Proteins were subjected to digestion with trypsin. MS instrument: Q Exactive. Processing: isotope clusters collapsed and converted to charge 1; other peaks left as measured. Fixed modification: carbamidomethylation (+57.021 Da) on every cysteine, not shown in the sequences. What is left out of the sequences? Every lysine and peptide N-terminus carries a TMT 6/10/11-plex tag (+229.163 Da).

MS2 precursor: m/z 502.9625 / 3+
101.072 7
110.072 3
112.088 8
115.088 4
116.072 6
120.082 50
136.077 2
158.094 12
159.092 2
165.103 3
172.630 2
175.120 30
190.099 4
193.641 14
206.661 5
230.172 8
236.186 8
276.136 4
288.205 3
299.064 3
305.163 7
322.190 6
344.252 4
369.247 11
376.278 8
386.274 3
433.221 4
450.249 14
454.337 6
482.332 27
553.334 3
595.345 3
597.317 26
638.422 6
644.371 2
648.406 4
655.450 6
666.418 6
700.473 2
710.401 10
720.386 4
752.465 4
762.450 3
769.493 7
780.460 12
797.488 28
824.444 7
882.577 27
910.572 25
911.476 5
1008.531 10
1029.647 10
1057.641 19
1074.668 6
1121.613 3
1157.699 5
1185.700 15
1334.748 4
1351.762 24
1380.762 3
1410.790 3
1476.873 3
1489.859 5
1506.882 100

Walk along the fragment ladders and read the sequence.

At charge 3+, a precursor m/z of 502.9625 gives a neutral mass of 1505.866 Da.

Here is the y series, read from the C-terminus and starting from water plus a proton (19.018):
y1 175.120: +156.102 = R
y2 322.190: +147.070 = F
y3 450.249: +128.059 = Q
y4 597.317: +147.068 = F
y5 710.401: +113.084 = L/I
y6 824.444: +114.043 = N
y7 911.476: +87.032 = S
y8 1008.531: +97.055 = P
y9 1121.613: +113.082 = L/I
Last y ion to MH+: 385.26 = R with the terminal +229.16

b series from the N-terminal end, starting value H+ (1.007):
b1 386.274: +385.267 = R with the terminal +229.16
b? 797.488: +411.214 = a gap (residues unknown)
b? 910.572: +113.084 = L/I
b? 1057.641: +147.069 = F
b? 1185.700: +128.059 = Q
Whole peptide (MH+, less water) minus the last b ion: 303.16 = a gap that may be F + R (this step gives no order)

Spectrum assigned to RLPSNLFQFR (calc. 1505.867 Da). Caveat: nothing in these steps tells L from I.

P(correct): 0.99
Ion assignments:
y1 175.120
y2 322.190
y3 450.249
y4 597.317
y5 710.401
y6 824.444
y7 911.476
y8 1008.531
y9 1121.613
b1 386.274
b1++ 193.641
b5 797.488
b6 910.572
b7 1057.641
b8 1185.700
y1-NH3 158.094
y2-NH3 305.163
y3-NH3 433.221
b2-NH3 482.332
b4-NH3 666.418
b5-NH3 780.460
a5 769.493
a6 882.577
a7 1029.647
a8 1157.699
prec 1506.882
int FQ 276.136
imm. Q 101.072
imm. R-NH3 112.088
imm. F 120.082
intact tag 230.172